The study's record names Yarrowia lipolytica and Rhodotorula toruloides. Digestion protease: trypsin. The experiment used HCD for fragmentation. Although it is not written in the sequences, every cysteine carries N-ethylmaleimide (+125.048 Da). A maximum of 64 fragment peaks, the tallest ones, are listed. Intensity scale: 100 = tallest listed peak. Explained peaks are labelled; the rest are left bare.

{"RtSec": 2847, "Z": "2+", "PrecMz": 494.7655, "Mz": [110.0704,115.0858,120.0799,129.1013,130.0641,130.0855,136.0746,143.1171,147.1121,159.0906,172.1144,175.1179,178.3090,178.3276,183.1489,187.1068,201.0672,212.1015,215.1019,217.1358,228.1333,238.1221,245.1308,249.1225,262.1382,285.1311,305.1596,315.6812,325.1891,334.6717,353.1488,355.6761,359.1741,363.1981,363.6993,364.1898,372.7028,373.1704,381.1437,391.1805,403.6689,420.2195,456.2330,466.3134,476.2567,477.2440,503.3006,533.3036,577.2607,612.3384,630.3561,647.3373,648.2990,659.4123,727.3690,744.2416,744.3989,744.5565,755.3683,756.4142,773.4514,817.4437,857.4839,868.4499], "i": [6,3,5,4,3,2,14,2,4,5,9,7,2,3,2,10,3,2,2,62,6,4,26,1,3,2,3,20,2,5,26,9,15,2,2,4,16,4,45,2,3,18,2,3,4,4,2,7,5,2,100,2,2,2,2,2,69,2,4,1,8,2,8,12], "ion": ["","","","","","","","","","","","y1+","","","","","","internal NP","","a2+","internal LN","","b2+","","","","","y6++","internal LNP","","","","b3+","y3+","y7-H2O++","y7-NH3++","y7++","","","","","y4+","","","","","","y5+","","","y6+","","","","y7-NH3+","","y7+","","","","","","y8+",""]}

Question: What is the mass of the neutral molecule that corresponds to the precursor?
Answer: With 1.00728 as the proton mass, (m/z − 1.00728) × 2 = 987.516 Da.

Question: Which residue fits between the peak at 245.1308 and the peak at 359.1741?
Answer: Here the gap is 114.0433, a match for asparagine (N) with its residue mass of 114.0429.

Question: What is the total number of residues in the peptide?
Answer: Length: 9 residues.

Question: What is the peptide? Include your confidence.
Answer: MLNPLGSTR [99%]

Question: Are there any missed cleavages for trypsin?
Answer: It has none.

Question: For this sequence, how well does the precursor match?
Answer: Theoretical m/z 494.7659; mass error -0.7 ppm.